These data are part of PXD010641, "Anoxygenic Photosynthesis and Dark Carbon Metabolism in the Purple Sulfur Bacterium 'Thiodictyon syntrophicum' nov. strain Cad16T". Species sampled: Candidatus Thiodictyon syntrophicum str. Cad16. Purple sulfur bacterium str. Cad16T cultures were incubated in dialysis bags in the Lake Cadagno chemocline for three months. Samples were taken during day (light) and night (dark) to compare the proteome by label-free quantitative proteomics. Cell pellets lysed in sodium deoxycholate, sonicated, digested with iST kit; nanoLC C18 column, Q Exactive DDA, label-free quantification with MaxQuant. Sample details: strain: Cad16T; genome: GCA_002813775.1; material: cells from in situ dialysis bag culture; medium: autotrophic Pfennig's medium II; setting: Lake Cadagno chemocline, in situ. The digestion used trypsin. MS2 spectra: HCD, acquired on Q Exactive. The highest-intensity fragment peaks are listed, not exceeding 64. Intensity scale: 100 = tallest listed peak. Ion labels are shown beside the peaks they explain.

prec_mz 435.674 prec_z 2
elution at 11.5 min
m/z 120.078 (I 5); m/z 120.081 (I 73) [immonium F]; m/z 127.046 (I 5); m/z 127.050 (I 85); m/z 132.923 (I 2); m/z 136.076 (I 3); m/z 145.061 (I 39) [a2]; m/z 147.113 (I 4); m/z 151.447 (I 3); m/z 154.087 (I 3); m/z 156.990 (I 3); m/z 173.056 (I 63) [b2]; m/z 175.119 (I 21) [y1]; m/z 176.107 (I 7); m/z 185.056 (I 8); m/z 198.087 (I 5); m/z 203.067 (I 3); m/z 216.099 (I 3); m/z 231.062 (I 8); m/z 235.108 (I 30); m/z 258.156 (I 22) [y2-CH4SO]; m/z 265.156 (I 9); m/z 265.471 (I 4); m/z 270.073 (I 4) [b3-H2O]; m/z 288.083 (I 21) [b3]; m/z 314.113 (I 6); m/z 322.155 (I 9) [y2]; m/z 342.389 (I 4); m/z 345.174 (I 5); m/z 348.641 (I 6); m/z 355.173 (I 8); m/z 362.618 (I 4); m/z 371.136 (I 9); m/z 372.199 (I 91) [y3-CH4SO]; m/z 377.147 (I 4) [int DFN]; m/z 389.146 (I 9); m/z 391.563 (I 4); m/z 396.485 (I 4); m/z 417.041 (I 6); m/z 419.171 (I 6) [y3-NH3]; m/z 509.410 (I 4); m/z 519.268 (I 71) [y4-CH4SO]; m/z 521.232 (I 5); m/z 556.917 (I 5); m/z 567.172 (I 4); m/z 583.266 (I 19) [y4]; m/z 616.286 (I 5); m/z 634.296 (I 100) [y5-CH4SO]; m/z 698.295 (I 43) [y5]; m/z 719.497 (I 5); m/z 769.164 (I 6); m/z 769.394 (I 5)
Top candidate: GDDFNM[Oxidation]R, highly likely, 95%
Modified residues: oxidation on M6 | Matched intensity: 67% | Backbone bonds with an ion: 4 of 6 | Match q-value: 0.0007 | Protein: Fructose-1,6-bisphosphatase class 1 (fbp, A0A2K8UEU4) | Protein positions: 236-242 | Neutral mass: 869.333 Da | Residues the ladder does not order: G1-D2, F4-N5